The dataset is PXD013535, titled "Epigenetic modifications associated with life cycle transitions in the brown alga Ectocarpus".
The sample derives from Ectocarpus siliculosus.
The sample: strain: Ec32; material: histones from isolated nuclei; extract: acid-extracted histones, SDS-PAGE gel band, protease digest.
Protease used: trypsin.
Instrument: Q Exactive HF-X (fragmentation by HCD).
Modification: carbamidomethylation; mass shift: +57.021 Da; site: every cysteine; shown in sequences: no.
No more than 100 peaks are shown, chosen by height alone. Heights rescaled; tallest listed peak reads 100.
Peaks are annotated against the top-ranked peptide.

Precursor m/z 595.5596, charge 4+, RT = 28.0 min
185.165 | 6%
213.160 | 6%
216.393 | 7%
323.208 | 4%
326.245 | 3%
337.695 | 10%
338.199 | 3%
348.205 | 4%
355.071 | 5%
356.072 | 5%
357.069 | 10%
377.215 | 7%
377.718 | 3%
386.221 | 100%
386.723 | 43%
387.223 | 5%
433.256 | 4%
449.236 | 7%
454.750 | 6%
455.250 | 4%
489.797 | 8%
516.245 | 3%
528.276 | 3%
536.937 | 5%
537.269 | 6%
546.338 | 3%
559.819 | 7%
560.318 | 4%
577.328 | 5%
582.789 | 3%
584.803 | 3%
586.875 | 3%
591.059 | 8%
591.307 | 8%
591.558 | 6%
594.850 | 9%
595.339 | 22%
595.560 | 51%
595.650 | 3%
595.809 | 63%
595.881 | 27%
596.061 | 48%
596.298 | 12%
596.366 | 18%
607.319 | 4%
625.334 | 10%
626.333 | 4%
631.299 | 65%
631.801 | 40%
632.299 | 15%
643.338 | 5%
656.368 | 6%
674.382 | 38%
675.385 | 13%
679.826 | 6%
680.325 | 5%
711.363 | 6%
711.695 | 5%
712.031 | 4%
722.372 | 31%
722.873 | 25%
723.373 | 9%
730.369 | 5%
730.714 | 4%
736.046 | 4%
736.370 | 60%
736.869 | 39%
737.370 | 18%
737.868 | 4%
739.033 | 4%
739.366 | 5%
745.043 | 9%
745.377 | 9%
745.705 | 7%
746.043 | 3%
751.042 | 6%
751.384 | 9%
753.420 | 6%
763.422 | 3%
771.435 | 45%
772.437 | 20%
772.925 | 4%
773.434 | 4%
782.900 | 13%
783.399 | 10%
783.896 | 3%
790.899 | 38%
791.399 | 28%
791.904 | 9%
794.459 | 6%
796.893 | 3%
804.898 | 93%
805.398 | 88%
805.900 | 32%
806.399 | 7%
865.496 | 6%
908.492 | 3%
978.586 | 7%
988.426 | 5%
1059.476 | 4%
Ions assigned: 449.236: y5, 577.328: y6 +K, 674.382: y7 +P, 337.695: y7++, 771.435: y8 +P, 386.221: y8++, 908.492: y9 +H, 454.750: y9++, 559.819: y11++ +PI, 516.245: b4, 631.299: b11++, 679.826: b12++ +P, 736.370: b13++ +I, 804.898: b14++ +H, 536.937: b14+++, 711.363: b20+++, 745.043: b21+++ +T, 656.368: y7-H2O, 753.420: y8-H2O, 377.215: y8-H2O++, 591.059: parent-H2O++++, 591.307: parent-NH3++++, 595.560: parent++++, 323.208: int PPK, 348.205: int PIH, 528.276: int PKGSGT, 338.199: y7++ M+1, 377.718: y8-H2O++ M+1, 386.723: y8++ M+1, 387.223: y8++ M+2, 455.250: y9++ M+1, 537.269: b14+++ M+1, 560.318: y11++ M+1, 591.558: parent-NH3++++ M+1, 595.809: parent++++ M+1, 596.061: parent++++ M+2, 631.801: b11++ M+1, 632.299: b11++ M+2, 675.385: y7 M+1, 680.325: b12++ M+1, 711.695: b20+++ M+1, 712.031: b20+++ M+2, 736.869: b13++ M+1, 737.370: b13++ M+2, 737.868: b13++ M+3, 745.377: b21+++ M+1, 745.705: b21+++ M+2, 746.043: b21+++ M+3, 772.437: y8 M+1, 773.434: y8 M+2, 805.398: b14++ M+1, 805.900: b14++ M+2, 806.399: b14++ M+3
First choice: TEREGVGFNRDPIHPPKGSGTK
Estimated confidence: confident
Other candidates: none found
Calculated mass: 2378.2091 Da
Backbone bonds with an ion: 10 of 21
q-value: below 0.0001
Protein: Cytochrome c oxidase subunit Vb (COX5b, D8LFS3)
Looks chimeric with: VILASHLGRPK (2+, m/z 595.87): 213.160: b2, 326.245: b3, 794.459: y7, 865.496: y8, 978.586: y9